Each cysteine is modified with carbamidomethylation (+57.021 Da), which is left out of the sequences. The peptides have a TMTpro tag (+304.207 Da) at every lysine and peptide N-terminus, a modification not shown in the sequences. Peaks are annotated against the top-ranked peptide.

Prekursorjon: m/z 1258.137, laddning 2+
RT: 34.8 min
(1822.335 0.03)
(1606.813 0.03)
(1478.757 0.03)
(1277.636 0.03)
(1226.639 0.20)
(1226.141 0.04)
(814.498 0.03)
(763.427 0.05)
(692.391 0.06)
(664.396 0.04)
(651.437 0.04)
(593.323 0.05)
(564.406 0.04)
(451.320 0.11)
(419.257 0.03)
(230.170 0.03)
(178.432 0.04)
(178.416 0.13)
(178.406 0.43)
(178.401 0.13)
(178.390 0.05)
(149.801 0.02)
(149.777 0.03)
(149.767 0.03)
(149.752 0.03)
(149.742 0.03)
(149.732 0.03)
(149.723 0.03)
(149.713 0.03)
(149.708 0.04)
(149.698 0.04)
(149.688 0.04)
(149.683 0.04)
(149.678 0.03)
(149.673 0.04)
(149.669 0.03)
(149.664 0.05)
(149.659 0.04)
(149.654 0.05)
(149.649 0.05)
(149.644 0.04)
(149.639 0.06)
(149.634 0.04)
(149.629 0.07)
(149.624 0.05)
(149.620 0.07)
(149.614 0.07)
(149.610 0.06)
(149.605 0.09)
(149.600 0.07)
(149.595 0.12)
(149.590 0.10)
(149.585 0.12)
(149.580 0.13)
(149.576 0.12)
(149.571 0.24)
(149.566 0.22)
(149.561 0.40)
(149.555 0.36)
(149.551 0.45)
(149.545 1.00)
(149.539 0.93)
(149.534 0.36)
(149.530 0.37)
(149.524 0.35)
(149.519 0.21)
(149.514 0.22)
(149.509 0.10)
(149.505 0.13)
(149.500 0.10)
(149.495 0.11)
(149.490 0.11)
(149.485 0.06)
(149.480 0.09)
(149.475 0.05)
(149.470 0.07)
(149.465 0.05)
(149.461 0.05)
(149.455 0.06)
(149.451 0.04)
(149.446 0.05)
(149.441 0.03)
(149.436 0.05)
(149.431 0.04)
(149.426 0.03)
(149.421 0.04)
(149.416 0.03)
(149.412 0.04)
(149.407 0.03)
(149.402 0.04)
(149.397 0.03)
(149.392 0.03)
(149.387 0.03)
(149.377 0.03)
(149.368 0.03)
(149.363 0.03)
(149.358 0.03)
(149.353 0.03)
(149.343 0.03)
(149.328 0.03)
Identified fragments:
* 451.320 = y1
* 564.406 = y2
* 651.437 = y3
* 814.498 = y4
* 1277.636 = y8
* 419.257 = b1
* 593.323 = b3
* 692.391 = b4
* 763.427 = b5
* 664.396 = a4
* 1226.141 = precursor-CH4SO++
ID: NSSVAM[Oxidation]GASLSCSEYSLK
Estimated confidence: very likely
Modifications: oxidation on M6
Elemental formula: C93[13C]14H177N23[15N]4O37S2
Matched intensity: 5%
Species: Homo sapiens
Measured neutral mass: 2514.259 Da
Residues the ladder does not order: M6-L10, S11-E14

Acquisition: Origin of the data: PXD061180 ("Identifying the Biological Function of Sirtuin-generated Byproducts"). Sample organism: Homo sapiens. Recorded for this sample: strain: HCT116; material: cell lysate; extract: soluble fraction after 48-58 °C heat gradient; multiplexed treatments: water control, O-acetyl-ADP-ribose, ADP-ribose, nicotinamide, NAD, AMP (1 mM each). Digestion: trypsin. Measured on Orbitrap Fusion Lumos (HCD).